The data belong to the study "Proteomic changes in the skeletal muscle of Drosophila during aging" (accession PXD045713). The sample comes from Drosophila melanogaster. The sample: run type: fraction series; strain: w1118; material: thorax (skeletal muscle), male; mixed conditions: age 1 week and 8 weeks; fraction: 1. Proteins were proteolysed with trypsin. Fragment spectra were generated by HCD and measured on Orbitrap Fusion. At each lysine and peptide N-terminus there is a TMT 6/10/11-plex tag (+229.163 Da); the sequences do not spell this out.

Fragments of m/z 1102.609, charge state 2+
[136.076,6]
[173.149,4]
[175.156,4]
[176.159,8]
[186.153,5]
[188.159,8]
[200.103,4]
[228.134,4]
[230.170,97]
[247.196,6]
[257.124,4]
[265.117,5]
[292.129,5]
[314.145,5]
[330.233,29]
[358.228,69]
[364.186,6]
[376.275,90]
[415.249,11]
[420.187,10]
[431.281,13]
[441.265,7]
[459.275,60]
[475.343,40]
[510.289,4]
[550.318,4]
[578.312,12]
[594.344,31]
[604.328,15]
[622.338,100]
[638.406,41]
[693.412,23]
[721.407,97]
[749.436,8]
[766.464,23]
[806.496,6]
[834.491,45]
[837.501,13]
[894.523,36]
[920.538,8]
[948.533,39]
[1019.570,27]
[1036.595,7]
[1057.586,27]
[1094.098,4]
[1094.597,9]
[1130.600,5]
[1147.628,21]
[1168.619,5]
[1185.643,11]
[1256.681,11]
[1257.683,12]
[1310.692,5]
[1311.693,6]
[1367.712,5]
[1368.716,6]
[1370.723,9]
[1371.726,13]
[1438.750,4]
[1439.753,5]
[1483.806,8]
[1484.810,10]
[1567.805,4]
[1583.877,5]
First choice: QTYVLNAQYGAQYVK
Confidence in the match: 99%
Elemental formula: C96[13C]8H160N22[15N]2O28 | Intensity explained: 93% | From protein: Apolipophorins (apolpp, Q9V496) | Protein positions: 1788-1802 | Protein's organism: Drosophila melanogaster | Order not fixed by the main ion series: none
Explained peaks:
  376.275 y1
  475.343 y2
  638.406 y3
  766.464 y4
  837.501 y5
  894.523 y6
  1057.586 y7
  1185.643 y8
  1256.681 y9
  1370.723 y10
  1483.806 y11
  358.228 b1
  459.275 b2
  622.338 b3
  721.407 b4
  834.491 b5
  948.533 b6
  1019.570 b7
  1147.628 b8
  1310.692 b9
  1367.712 b10
  1438.750 b11
  749.436 y4-NH3
  1168.619 y8-NH3
  441.265 b2-H2O
  604.328 b3-H2O
  1130.600 b8-NH3
  330.233 a1
  431.281 a2
  594.344 a3
  693.412 a4
  806.496 a5
  920.538 a6
  1094.098 p-NH3 2+
  200.103 int(AQ)
  228.134 int(LN)
  257.124 int(GAQ)
  265.117 int(TY)
  292.129 int(QY)
  314.145 int(NAQ)
  364.186 int(TYV)
  420.187 int(AQYG)
  136.076 immonium Y
  230.170 tag ion
  1094.597 p-NH3 2+ 13C
  1257.683 y9 13C
  1311.693 b9 13C
  1368.716 b10 13C
  1371.726 y10 13C
  1439.753 b11 13C
  1484.810 y11 13C